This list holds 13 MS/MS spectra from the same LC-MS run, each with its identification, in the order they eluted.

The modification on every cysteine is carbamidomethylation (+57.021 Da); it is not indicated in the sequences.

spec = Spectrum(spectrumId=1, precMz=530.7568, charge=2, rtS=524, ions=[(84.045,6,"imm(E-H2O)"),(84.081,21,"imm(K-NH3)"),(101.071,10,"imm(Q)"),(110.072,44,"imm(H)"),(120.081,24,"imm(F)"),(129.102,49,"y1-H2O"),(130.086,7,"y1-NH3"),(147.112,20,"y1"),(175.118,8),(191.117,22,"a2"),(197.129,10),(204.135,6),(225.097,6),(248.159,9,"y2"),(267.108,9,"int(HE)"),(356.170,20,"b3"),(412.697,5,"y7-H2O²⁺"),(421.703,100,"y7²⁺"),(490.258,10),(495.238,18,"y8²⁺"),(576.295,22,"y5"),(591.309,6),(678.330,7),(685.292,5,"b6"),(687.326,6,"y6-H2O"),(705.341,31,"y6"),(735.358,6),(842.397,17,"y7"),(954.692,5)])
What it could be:
* AFHEAEQTK | near certain
Modifications: none
Explained intensity: 87%
Bonds covered: 7 of 8
Protein's organism: Nasonia vitripennis

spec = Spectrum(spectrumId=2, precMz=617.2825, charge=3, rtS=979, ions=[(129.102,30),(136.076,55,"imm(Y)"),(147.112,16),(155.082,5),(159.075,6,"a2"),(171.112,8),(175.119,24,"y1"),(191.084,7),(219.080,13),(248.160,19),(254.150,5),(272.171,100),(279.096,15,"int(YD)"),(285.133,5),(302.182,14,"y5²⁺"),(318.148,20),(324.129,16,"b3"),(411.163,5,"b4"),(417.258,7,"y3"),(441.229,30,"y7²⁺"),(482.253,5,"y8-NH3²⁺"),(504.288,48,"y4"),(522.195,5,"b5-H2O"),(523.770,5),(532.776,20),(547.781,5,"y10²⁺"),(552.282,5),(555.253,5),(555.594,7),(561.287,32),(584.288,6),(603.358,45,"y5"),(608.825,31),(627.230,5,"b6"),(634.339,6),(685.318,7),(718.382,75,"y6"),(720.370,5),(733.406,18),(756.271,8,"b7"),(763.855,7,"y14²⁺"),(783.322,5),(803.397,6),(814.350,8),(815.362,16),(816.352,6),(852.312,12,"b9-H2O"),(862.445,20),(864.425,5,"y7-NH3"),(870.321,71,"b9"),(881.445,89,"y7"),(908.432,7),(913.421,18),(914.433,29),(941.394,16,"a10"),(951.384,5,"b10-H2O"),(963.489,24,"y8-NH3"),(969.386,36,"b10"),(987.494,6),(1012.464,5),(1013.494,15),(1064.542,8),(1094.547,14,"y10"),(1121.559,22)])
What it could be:
* GEHSESEGGVYDVSNKR | near certain
Modifications: none
Explained intensity: 54%
Bonds covered: 11 of 16

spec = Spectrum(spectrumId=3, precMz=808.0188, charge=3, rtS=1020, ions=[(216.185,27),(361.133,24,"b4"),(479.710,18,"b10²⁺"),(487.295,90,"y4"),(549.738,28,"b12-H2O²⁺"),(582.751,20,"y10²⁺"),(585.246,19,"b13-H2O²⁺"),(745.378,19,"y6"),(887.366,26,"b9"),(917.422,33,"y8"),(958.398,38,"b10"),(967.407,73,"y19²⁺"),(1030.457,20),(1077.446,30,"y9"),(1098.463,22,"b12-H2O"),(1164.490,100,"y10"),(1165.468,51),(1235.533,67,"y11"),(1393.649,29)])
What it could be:
* SSGEKPDDAAASAASCGDEEPSRK | very likely
Modifications: only the fixed ones
Explained intensity: 83%
Bonds covered: 10 of 23
Protein's organism: Nasonia vitripennis

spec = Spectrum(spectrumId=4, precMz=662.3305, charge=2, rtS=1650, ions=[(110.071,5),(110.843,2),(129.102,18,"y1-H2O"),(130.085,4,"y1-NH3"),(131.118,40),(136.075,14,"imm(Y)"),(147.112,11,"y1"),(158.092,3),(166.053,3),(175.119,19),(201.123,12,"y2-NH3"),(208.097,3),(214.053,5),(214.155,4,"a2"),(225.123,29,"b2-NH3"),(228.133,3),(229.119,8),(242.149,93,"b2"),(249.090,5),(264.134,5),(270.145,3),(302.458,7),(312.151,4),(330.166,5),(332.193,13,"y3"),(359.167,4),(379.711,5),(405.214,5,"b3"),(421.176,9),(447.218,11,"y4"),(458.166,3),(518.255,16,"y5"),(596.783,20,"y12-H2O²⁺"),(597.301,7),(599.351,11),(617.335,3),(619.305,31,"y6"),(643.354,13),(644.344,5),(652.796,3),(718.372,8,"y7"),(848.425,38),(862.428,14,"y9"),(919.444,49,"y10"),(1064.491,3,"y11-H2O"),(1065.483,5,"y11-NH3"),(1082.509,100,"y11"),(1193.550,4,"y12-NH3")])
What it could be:
* IQYGGSVTADNAK | near certain
Modifications: none
Explained intensity: 68%
Bonds covered: 9 of 12
Protein's organism: Nasonia vitripennis

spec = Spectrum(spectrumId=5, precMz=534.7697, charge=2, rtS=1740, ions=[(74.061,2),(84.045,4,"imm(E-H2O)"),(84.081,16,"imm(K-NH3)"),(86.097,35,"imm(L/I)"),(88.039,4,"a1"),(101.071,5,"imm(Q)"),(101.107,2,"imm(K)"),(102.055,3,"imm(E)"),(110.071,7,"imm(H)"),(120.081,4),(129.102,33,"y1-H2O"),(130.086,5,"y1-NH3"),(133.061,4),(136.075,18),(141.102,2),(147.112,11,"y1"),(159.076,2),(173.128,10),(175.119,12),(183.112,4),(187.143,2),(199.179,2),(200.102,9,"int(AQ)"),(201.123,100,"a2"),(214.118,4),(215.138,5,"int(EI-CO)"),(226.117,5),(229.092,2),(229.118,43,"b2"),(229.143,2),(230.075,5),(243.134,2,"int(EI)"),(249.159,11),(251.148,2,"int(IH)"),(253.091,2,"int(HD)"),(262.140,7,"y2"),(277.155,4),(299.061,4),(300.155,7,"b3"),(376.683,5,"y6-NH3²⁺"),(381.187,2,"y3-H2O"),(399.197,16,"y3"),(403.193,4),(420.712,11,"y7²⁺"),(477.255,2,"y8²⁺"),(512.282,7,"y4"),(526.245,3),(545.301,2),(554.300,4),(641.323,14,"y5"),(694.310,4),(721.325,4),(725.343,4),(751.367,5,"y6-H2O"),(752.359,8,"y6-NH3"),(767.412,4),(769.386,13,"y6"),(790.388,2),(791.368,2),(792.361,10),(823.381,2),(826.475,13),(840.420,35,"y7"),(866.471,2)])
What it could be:
* DLAQEIHDK | near certain
Modifications: none
Explained intensity: 72%
Bonds covered: 8 of 8
Protein's organism: Nasonia vitripennis

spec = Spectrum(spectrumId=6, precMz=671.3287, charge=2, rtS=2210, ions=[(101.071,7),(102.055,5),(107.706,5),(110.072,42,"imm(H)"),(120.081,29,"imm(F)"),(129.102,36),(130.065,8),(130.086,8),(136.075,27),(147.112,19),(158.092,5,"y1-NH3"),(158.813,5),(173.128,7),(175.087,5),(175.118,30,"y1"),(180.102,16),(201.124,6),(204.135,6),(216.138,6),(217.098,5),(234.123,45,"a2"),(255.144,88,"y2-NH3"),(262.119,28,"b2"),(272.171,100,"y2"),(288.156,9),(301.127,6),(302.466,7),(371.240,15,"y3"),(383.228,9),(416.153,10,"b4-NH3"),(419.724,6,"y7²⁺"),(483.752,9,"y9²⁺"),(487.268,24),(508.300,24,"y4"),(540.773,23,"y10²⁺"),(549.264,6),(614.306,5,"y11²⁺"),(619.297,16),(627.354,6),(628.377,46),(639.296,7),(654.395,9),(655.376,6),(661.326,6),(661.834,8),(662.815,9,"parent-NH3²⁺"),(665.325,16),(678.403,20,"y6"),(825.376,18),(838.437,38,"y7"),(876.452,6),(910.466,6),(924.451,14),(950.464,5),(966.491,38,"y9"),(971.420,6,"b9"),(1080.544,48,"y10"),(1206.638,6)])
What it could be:
* NFNGACGIHVPR | near certain
Modifications: only the fixed ones
Explained intensity: 60%
Bonds covered: 9 of 11
Protein's organism: Nasonia vitripennis

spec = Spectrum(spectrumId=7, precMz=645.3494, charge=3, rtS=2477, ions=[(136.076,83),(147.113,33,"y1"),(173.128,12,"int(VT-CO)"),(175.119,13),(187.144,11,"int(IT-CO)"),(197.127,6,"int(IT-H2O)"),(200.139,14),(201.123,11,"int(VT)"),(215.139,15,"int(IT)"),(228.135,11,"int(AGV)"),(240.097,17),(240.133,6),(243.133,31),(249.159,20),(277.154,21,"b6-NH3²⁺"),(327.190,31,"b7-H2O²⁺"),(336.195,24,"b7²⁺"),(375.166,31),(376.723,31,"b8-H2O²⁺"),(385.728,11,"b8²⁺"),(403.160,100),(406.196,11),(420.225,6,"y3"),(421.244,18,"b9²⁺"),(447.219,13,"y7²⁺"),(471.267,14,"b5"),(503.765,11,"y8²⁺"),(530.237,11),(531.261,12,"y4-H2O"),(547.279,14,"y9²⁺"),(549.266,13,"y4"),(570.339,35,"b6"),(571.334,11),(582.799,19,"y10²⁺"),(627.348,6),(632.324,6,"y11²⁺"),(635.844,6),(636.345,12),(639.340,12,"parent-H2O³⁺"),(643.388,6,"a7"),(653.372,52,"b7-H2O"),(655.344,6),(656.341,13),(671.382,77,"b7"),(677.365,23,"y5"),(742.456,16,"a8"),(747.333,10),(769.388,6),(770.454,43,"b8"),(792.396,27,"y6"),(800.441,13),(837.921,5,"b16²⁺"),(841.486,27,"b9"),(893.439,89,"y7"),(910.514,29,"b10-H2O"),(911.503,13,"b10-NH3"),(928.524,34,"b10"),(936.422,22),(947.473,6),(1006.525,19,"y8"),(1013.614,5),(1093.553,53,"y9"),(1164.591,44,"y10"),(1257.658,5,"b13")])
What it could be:
* RAGVSVTVASITDKECIK | near certain
Modifications: only the fixed ones
Explained intensity: 68%
Bonds covered: 13 of 17
Protein's organism: Nasonia vitripennis

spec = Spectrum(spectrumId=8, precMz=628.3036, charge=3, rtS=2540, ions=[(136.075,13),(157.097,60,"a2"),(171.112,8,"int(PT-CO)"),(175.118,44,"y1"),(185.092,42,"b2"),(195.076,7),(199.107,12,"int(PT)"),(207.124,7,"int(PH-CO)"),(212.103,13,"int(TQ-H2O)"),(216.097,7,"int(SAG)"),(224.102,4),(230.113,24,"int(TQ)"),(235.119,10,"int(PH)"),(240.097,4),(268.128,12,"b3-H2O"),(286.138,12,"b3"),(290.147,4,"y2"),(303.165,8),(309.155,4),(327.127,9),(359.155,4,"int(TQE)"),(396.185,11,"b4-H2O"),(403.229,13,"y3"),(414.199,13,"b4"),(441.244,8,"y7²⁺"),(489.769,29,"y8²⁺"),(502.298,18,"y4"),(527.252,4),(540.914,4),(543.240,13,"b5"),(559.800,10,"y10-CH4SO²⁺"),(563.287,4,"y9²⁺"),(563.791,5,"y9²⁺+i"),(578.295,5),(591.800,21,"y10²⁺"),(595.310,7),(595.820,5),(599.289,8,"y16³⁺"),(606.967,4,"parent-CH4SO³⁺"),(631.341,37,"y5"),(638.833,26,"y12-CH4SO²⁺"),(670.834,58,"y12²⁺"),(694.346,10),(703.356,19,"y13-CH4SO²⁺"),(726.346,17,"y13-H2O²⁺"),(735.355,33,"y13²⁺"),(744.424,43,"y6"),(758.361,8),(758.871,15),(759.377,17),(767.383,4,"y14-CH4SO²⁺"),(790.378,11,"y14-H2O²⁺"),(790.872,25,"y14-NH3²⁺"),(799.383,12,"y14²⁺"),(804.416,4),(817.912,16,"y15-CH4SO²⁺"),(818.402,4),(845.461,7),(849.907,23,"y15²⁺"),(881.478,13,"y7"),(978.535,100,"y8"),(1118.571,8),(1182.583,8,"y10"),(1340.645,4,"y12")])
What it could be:
* SPTQESAGM(ox)PHLEVLDR | near certain
Modifications: oxidation on M9
Explained intensity: 86%
Bonds covered: 15 of 16

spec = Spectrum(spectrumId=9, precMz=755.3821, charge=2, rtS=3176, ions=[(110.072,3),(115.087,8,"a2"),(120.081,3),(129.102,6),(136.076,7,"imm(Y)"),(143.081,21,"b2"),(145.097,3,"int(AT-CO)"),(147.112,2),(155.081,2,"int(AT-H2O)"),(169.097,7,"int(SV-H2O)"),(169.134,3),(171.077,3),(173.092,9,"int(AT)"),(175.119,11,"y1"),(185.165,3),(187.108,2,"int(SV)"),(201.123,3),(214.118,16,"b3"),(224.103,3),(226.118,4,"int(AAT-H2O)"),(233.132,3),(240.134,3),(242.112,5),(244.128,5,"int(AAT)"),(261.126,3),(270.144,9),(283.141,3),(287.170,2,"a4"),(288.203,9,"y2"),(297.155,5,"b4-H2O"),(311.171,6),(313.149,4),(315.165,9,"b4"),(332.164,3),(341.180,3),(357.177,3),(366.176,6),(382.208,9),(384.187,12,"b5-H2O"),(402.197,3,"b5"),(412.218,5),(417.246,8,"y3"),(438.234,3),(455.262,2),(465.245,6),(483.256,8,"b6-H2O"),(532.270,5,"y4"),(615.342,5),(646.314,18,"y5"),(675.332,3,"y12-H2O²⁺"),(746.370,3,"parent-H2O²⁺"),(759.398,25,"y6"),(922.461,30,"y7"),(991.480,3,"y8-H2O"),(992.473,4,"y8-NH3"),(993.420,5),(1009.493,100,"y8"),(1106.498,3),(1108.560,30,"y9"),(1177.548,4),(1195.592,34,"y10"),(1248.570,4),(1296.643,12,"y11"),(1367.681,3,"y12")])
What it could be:
* AAATSVSYLNDEIR | near certain
Modifications: none
Explained intensity: 77%
Bonds covered: 12 of 13
Protein's organism: Nasonia vitripennis

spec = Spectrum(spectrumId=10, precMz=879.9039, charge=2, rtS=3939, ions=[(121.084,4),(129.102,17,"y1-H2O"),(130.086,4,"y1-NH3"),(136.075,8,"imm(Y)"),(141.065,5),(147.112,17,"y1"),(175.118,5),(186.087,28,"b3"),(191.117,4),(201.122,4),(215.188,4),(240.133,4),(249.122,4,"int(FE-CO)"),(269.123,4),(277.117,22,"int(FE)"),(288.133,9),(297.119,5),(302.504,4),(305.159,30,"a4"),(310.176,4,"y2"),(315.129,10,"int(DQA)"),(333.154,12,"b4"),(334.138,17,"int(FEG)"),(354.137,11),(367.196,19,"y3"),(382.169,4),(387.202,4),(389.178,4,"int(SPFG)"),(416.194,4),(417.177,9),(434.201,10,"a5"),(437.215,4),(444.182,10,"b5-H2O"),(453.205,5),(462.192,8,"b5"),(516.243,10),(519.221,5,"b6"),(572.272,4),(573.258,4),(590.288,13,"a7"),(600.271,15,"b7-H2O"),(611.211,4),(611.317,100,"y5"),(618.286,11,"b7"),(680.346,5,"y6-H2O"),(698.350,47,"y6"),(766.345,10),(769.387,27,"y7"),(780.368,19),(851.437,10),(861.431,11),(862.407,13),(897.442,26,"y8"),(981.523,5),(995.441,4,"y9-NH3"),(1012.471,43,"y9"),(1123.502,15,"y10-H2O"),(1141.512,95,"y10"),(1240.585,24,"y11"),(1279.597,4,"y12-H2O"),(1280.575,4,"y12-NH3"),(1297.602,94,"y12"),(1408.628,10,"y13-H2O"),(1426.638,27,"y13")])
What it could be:
* GGAFEGVEDQASPFGYK | near certain
Modifications: none
Explained intensity: 81%
Bonds covered: 13 of 16
Protein's organism: Nasonia vitripennis

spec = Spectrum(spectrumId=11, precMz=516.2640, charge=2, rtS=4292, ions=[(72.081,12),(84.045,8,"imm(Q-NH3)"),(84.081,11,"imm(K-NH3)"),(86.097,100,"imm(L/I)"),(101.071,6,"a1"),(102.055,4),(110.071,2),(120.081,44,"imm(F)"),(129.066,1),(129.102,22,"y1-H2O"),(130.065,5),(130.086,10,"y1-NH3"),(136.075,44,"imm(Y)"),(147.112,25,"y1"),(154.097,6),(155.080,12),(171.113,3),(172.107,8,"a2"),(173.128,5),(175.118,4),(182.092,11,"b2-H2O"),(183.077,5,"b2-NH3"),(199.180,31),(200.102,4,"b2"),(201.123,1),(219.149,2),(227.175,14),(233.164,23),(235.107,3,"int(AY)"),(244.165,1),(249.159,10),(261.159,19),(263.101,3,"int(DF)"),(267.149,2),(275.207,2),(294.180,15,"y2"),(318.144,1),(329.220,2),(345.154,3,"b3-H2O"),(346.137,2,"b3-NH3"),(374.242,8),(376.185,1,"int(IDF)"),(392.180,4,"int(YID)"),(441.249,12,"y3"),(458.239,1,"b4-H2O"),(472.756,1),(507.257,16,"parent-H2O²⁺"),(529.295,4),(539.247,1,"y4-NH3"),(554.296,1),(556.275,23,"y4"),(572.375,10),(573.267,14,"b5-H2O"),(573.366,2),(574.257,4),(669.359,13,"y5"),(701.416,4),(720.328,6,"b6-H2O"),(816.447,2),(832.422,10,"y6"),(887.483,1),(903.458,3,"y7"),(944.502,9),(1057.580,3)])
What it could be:
* QAYIDFFK | near certain
Modifications: none
Explained intensity: 67%
Bonds covered: 7 of 7
Protein's organism: Nasonia vitripennis
Likely also present: ILFLLGADEPSIKK/3 at m/z 515.31, with b2 227.175, y2 275.207, b3 374.242, y5 572.375, y6 701.416, y7 816.447, y8 887.483, y9 944.502, y10 1057.580

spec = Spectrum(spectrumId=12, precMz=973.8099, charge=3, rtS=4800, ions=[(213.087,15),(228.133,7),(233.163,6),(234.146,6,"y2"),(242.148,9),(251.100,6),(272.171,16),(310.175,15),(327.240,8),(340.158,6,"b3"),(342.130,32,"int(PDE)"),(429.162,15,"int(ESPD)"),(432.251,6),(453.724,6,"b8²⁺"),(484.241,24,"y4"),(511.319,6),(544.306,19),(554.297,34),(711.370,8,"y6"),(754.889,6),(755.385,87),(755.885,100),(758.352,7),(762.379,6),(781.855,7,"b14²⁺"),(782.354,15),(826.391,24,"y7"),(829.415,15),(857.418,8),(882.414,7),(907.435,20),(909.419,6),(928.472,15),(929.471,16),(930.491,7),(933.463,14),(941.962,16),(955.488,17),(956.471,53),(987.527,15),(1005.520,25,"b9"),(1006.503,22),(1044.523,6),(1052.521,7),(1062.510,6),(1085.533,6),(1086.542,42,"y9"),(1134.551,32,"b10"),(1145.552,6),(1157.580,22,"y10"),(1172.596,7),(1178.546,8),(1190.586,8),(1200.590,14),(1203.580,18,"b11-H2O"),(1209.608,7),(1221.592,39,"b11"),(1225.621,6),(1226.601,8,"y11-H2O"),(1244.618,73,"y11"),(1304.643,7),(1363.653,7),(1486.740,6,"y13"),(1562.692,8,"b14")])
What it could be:
* TTHPINQNVESPDEISAIFDNISYSK | near certain
Modifications: none
Explained intensity: 37%
Bonds covered: 14 of 25
Protein's organism: Nasonia vitripennis

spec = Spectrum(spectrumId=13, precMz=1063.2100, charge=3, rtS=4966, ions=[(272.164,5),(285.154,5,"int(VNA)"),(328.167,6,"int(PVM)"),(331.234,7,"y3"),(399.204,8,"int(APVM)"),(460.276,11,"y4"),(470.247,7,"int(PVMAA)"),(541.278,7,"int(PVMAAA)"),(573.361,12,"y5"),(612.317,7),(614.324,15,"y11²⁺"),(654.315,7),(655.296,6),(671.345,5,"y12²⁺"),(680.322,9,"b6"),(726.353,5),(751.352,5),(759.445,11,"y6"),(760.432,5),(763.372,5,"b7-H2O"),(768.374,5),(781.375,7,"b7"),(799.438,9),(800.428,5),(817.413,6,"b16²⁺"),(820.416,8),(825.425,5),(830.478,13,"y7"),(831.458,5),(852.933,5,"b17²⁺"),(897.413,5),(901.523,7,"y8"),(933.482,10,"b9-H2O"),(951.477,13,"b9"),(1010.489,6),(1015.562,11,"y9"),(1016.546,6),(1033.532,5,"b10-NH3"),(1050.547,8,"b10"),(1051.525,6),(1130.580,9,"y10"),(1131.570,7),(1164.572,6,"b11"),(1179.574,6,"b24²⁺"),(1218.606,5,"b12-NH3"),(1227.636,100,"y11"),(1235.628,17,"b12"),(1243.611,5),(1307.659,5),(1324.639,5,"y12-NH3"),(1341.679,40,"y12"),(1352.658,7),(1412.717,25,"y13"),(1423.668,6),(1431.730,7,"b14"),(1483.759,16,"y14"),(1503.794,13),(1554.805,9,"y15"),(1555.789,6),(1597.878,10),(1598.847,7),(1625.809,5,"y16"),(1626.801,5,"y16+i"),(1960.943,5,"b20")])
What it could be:
* SDKYSVTGIVNAPVMAAAANPDNAAWIELAK | near certain
Modifications: none
Explained intensity: 73%
Bonds covered: 21 of 30
Protein's organism: Nasonia vitripennis

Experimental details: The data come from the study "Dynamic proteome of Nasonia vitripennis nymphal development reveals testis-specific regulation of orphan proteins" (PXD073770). Biological source: Nasonia vitripennis. Proteomic profiling of heads, legs and testes of Nasonia vitripennis males across four successive pupal stages (white, red-eyed white, bicolor, black nymph), with a focus on testis differentiation. Each tissue and stage was sampled as three independent pools of 64 wasps. Proteolysis was carried out with trypsin. The mass spectrometer was Q Exactive HF.